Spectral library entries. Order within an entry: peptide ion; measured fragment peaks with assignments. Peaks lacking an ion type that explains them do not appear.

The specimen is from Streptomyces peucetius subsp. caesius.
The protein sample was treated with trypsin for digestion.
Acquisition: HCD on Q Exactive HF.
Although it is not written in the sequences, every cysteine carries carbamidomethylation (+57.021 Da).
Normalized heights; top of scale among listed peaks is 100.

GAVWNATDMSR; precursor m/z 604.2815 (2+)
101.07 [10] <a2>
112.09 [6] <Imm-R-NH3>
129.07 [8] <b2>
158.09 [6] <y1-NH3>
159.09 [100] <Imm-W>
175.12 [35] <y1>
200.14 [4] <a3>
228.13 [17] <b3>
262.15 [7] <y2>
393.19 [34] <y3>
414.22 [7] <b4>
508.22 [13] <y4>
511.23 [4] <b5-NH3>
609.27 [35] <y5>
680.30 [45] <y6>
777.32 [13] <y7-NH3>
794.35 [82] <y7>
963.40 [4] <y8-NH3>
980.43 [41] <y8>
Conf.: near certain, 99%

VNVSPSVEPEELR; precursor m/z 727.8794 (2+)
102.06 [3] <Imm-E>
157.10 [4] <int SP-CO>
158.09 [2] <y1-NH3>
159.11 [4] <int VS-CO>
167.08 [3] <int SP-H2O>
169.10 [11] <int VS-H2O>
175.12 [9] <y1>
185.09 [9] <int SP>
186.12 [12] <a2>
187.11 [14] <int VS>
197.09 [16] <b2-NH3>
201.12 [4] <int VE-CO>
214.12 [100] <b2>
229.12 [2] <int VE>
254.11 [2] <int SPS-H2O>
266.15 [6] <int VSP-H2O>
272.12 [2] <int SPS>
283.14 [7] <int NVS-H2O>
284.16 [4] <int VSP>
285.19 [2] <a3>
288.20 [12] <y2>
301.15 [8] <int NVS>
313.19 [23] <b3>
316.15 [3] <int SVE>
326.17 [4] <int VEP>
382.21 [5] <b4-H2O>
383.19 [8] <b4-NH3>
400.22 [8] <b4>
413.20 [5] <int PSVE>
417.25 [3] <y3>
528.27 [12] <y9++>
529.26 [2] <y4-NH3>
562.78 [2] <y10-H2O++>
626.32 [4] <y5-NH3>
643.34 [42] <y5>
754.38 [3] <y6-H2O>
772.38 [16] <y6>
871.45 [9] <y7>
958.48 [15] <y8>
1037.52 [3] <y9-H2O>
1055.54 [96] <y9>
1124.56 [4] <y10-H2O>
1142.57 [42] <y10>
1241.63 [10] <y11>
Conf.: near certain, 99%

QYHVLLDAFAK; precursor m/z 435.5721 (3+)
101.07 [10] <a1>
110.07 [73] <Imm-H>
120.08 [90] <Imm-F>
129.10 [74] <y1-H2O>
130.09 [35] <y1-NH3>
136.08 [7] <Imm-Y>
147.11 [63] <y1>
159.08 [9] <int DA-CO>
183.11 [6] <y3++>
187.07 [7] <int DA>
191.12 [15] <int AF-CO>
200.14 [16] <y2-H2O>
201.12 [13] <y2-NH3>
209.14 [10] <int HV-CO>
218.15 [69] <y2>
219.11 [12] <int AF>
229.12 [14] <int LD>
237.13 [10] <int HV>
274.12 [13] <b2-H2O>
300.16 [16] <int LDA>
301.13 [6] <int YH>
334.14 [28] <int DAF>
365.22 [29] <y3>
405.18 [5] <int DAFA>
411.18 [33] <b3-H2O>
412.16 [100] <b3-NH3>
429.19 [32] <b3>
447.23 [6] <int LDAF>
510.25 [23] <b4-H2O>
511.23 [81] <b4-NH3>
528.26 [12] <b4>
551.28 [42] <y5>
624.32 [39] <b5-NH3>
664.37 [22] <y6>
777.45 [7] <y7>
852.42 [7] <b7-NH3>
Conf.: near certain, 99%

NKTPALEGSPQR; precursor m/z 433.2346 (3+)
102.06 [34] <Imm-E>
112.09 [8] <Imm-R-NH3>
113.07 [5] <b2-H2O++>
158.09 [10] <y1-NH3>
175.12 [65] <y1>
200.62 [26] <y3++>
226.12 [29] <b2-NH3>
243.15 [22] <b2>
244.14 [8] <y4++>
270.14 [14] <int TPA>
286.15 [10] <y2-NH3>
303.18 [10] <y2>
344.19 [11] <b3>
383.20 [20] <y3-NH3>
400.23 [47] <y3>
487.26 [19] <y4>
494.27 [25] <b5-H2O>
495.26 [10] <b5-NH3>
512.28 [39] <b5>
526.28 [17] <y5-H2O>
527.26 [7] <y5-NH3>
544.28 [100] <y5>
625.37 [15] <b6>
655.32 [25] <y6-H2O>
673.33 [57] <y6>
Conf.: near certain, 99%